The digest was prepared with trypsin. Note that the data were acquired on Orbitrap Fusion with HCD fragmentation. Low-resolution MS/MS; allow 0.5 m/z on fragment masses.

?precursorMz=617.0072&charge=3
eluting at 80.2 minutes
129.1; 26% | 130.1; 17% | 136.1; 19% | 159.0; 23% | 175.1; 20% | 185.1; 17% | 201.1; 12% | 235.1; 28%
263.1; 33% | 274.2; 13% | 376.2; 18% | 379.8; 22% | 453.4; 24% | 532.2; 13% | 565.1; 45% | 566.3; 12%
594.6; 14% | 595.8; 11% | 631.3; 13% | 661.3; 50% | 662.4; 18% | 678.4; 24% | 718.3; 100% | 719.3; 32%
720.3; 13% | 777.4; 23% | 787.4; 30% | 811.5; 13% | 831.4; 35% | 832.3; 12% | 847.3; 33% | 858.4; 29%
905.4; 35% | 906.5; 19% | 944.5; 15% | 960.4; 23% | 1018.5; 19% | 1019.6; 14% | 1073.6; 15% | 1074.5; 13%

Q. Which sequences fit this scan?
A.
1) LRIMFPM[Oxidation]IISVEEVR (almost certain)

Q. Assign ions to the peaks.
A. y6 718.3, b5 661.3, b7 905.4, y7 831.4, y6+i 719.3, b7(2+) 453.4, b6(2+) 379.8, y1 175.1, b7+i 906.5, b8 1018.5, b5+i 662.4, y8 944.5, y9-18 1073.6, b8+i 1019.6, y10(2+) 594.6, y4 532.2, y2 274.2, y5 631.3, y7+i 832.3

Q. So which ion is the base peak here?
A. The ion y6 accounts for m/z 718.3: the last 6 residues (SVEEVR), charge 1+.

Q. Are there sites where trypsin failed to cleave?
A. Missed sites: 1, after R2.